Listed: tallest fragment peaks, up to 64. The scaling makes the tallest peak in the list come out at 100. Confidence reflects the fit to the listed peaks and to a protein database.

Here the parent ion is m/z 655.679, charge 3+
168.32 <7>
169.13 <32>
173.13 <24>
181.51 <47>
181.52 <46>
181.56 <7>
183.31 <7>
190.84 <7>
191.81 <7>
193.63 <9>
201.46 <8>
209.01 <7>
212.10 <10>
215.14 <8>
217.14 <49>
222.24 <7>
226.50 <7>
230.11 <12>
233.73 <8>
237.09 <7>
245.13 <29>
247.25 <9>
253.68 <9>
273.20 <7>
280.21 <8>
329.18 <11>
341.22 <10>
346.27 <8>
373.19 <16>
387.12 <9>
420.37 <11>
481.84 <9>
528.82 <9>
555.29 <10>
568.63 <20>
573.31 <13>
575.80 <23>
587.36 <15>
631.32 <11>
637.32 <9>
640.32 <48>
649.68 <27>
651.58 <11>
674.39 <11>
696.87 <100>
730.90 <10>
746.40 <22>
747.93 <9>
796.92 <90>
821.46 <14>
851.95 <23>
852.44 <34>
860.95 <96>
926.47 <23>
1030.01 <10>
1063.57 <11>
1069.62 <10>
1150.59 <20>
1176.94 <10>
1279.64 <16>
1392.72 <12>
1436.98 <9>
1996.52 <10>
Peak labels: [(587.36, "y5"), (674.39, "y6"), (821.46, "y7"), (1063.57, "y10"), (1150.59, "y11"), (575.80, "y11++"), (1279.64, "y12"), (640.32, "y12++"), (1392.72, "y13"), (696.87, "y13++"), (746.40, "y14++"), (796.92, "y15++"), (860.95, "y16++"), (926.47, "y17++"), (245.13, "b2"), (373.19, "b3"), (573.31, "b5"), (631.32, "y12-H2O++"), (851.95, "y16-H2O++"), (852.44, "y16-NH3++"), (555.29, "b5-H2O"), (217.14, "a2"), (649.68, "parent-H2O+++"), (212.10, "QT-H2O internal"), (230.11, "QT internal"), (329.18, "QTV internal")]
Assignment: IMQTVLESGGQFSGINRK (prob. 99%)
Molecular formula: C84H141N25O27S
Theoretical neutral mass: 1964.0149 Da
Explained intensity: 63%
Precursor neutral mass: 1964.015 Da
Order not shown by the fragments: G9-Q11, G14-K18

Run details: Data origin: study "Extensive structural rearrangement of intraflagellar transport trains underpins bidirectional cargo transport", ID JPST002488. Source species: Chlamydomonas reinhardtii. Sample details: strain: CC-4422 (dhc1b-3, mt+); genotype: dhc1b-3 temperature-sensitive dynein-2 heavy chain mutant; material: cilia; treatment: 34 °C for 10 hours, in situ DSSO cross-linking; medium: Tris-acetate-phosphate (TAP); extract: DSSO cross-linked peptides, size exclusion chromatography fraction; fraction: SEC C4. Protein cleavage by trypsin. Spectrometer: Orbitrap Eclipse.